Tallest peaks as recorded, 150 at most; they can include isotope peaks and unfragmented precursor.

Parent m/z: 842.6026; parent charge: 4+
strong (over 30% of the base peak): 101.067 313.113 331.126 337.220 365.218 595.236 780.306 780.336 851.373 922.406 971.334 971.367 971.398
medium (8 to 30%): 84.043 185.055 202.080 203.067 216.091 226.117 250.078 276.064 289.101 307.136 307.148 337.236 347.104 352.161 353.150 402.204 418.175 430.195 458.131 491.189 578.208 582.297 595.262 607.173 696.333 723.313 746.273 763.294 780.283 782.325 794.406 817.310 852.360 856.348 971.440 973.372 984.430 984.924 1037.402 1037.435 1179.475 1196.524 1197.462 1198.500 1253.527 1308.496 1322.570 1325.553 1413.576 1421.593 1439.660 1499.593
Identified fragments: b2-H2O (185.055), b2 (203.067), y2 (307.148), b3-H2O (313.113), b3 (331.126), internal-C[Carbamidomethyl]DA (347.104), internal-PGPI (365.218), y3-NH3 (418.175), b4 (430.195), y4-NH3 (578.208), y4 (595.236), y6-NH3 (763.294), y6 (780.306), b8 (794.406), y8 (922.406), y9 (1037.402), y10 (1197.462), y11-NH3 (1308.496), y13 (1499.593)
Rank 1: DSQVPGPIGC[Carbamidomethyl]NC[Carbamidomethyl]DPQGSVSSQC[Carbamidomethyl]DAAGQC[Carbamidomethyl]QC[Carbamidomethyl]K (90%)
Mods: carbamidomethylation on C10, carbamidomethylation on C12, carbamidomethylation on C22, carbamidomethylation on C28 and carbamidomethylation on C30 | Chemical formula: C129H207N43O53S5 | Error: +11.4 ppm | Share of listed intensity explained: 35% | Bond coverage: 11 of 30 | Measured neutral mass: 3366.381 Da | Order taken from the database: D1-S2, P5-I8, G9-V18, S19-Q21, G26-Q27, C28-Q29, C30-K31

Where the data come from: Organism: Homo sapiens. The protein sample was treated with trypsin for digestion. The measurements were made on TripleTOF 5600.